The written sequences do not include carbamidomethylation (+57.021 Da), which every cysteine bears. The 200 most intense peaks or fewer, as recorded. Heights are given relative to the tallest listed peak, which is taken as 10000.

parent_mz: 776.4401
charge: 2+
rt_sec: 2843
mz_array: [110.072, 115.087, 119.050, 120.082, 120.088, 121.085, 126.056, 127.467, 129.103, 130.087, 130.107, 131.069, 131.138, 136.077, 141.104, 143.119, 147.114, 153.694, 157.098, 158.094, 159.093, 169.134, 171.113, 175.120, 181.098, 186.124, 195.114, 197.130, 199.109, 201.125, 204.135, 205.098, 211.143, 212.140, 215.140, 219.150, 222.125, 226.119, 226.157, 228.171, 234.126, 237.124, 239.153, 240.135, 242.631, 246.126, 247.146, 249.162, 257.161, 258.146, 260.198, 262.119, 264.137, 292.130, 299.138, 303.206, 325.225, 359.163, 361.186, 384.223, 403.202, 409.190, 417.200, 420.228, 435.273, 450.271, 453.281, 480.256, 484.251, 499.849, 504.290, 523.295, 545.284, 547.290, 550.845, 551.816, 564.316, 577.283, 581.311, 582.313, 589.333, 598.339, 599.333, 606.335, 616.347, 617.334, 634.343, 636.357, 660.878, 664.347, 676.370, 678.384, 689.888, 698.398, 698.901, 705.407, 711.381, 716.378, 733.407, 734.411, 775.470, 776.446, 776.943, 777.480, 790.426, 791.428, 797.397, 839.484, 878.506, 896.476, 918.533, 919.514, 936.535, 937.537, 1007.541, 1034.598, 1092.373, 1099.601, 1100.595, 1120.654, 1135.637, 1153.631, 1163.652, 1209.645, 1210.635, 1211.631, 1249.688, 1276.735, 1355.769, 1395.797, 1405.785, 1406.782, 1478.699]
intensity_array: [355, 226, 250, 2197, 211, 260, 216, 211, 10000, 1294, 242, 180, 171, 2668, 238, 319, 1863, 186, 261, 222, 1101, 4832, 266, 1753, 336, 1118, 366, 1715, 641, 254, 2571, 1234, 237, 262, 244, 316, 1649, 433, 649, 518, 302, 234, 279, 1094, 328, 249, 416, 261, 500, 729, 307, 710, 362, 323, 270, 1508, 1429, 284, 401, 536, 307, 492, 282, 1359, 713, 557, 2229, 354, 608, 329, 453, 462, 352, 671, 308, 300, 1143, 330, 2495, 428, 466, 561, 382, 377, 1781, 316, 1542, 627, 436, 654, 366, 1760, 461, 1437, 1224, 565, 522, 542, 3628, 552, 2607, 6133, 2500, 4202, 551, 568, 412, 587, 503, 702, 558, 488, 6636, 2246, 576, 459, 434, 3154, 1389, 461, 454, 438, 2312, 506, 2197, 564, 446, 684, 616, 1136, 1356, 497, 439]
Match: PVKQYPKFNFVGK [99%]
Share of listed intensity explained: 63%
Cleavages seen: 11 of 12
Observed mass: 1550.866 Da
Assigned peaks: 120.082 immonium F, 121.085 immonium F M+1, 129.103 y1-H2O, 130.087 y1-NH3, 130.107 y1-H2O M+1, 136.077 immonium Y, 147.114 y1, 157.098 int. VG, 169.134 a2, 186.124 y2-H2O, 197.130 b2, 204.135 y2, 219.150 int. FV-CO, 226.157 int. PK, 228.171 int. VK, 234.126 int. FN-CO, 247.146 int. FV, 257.161 int. KQ, 262.119 int. FN, 264.137 int. QY-CO, 292.130 int. QY, 303.206 y3, 325.225 b3, 361.186 int. NFV, 409.190 int. FNF, 420.228 int. KQY, 435.273 b4-H2O, 450.271 y4, 453.281 b4, 547.290 y5-NH3, 551.816 b9^2, 564.316 y5, 598.339 b5-H2O, 599.333 b5-NH3, 616.347 b5, 634.343 int. PKFNF, 678.384 y11^2, 711.381 y6, 733.407 int. PKFNFV, 734.411 int. PKFNFV M+1, 776.446 prec^2, 776.943 prec^2 M+1, 839.484 y7, 919.514 y8-NH3, 936.535 y8, 937.537 y8 M+1, 1099.601 y9, 1100.595 y9 M+1, 1210.635 y10-NH3, 1211.631 y10-NH3 M+1, 1249.688 b10, 1355.769 y11, 1405.785 b12, 1406.782 b12 M+1

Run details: In terms of species, the sample is from Homo sapiens. The fragmentation method was HCD.